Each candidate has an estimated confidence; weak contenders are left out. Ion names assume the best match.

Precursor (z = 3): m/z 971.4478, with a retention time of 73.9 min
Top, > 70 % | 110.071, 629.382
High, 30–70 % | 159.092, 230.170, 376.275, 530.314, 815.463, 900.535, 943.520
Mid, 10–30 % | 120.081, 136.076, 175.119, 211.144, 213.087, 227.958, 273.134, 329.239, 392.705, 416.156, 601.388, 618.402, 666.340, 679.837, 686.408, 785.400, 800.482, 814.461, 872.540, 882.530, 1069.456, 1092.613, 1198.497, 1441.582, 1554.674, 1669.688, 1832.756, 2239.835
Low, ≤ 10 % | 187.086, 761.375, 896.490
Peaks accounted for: 110.071 -> immonium H | 629.382 -> b4 | 230.170 -> cleaved tag | 943.520 -> b6 | 159.092 -> immonium W | 530.314 -> b3 | 815.463 -> b5 | 136.076 -> immonium Y | 679.837 -> b9++ | 1669.688 -> y13 | 1832.756 -> y14 | 175.119 -> y1 | 1198.497 -> y9 | 1441.582 -> y11 | 1554.674 -> y12 | 601.388 -> a4 | 1069.456 -> y8 | 329.239 -> b1 | 416.156 -> HYD internal | 120.081 -> immonium F | 666.340 -> y5
Proposed peptide: (+229.16)-VSNVWQHYDINEEC(+57.02)ENFAIC(+57.02)R
Match probability: 99%
Mods: a TMT 6/10/11-plex tag on the N-terminus, carbamidomethylation on C14 and carbamidomethylation on C20
Monoisotopic mass: 2911.3221 Da
Mass error: -0.2 ppm
Intensity explained: 71%
Bonds covered: 13 of 20
From protein: Boundary element associated factor (BEAF-32, Q94513)
Location: 6-26
Organism: Drosophila melanogaster
Observed mass: 2911.322 Da
Order taken from the database: S2-N3, N11-E12, C14-N16, F17-C20

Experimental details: Sample: Drosophila melanogaster. Conditions of this sample: material: embryos; time: 18-24 h after egg laying; extract: anti-HA immunoprecipitation; mixed conditions: BRWD3-HA IP and Oregon-R control IP, 3 replicates each. Proteins were cut into peptides with trypsin. Instrument: Orbitrap Fusion (fragmentation by HCD).